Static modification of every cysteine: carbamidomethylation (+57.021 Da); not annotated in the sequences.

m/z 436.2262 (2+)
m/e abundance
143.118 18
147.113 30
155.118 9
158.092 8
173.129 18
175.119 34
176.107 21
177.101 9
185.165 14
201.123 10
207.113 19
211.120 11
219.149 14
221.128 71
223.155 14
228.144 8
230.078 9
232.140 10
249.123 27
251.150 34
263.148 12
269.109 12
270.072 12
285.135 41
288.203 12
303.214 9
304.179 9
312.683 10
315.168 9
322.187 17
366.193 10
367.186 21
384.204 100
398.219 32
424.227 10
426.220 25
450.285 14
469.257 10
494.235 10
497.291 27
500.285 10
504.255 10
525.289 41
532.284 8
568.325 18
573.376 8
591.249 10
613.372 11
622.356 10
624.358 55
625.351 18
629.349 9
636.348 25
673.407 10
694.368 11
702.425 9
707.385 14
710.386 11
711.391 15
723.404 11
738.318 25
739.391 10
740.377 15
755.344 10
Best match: VFHLAGNN
Certainty: 95%
Formula: C39H58N12O11; Monoisotopic mass: 870.4348 Da; Error: +3.5 ppm; Explained intensity: 19%; Bond coverage: 5 of 7; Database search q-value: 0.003; Neutral mass: 870.438 Da; Residues the ladder does not order: V1-H3
Annotated peaks: a2 (219.149); y2-NH3 (230.078); b3-H2O (366.193); b3 (384.204); b4 (497.291); b5 (568.325); b6 (625.351); b7 (739.391); y7-NH3 (755.344)

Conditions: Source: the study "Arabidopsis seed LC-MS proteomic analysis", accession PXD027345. The biological material was derived from Arabidopsis thaliana. Conditions of this sample: strain: Columbia-0; material: germinating seeds; genotype: wild type; extract: total protein, chloroform/methanol precipitation, tryptic digest. The digestion used trypsin. Instrument: Q Exactive HF; fragmentation: HCD.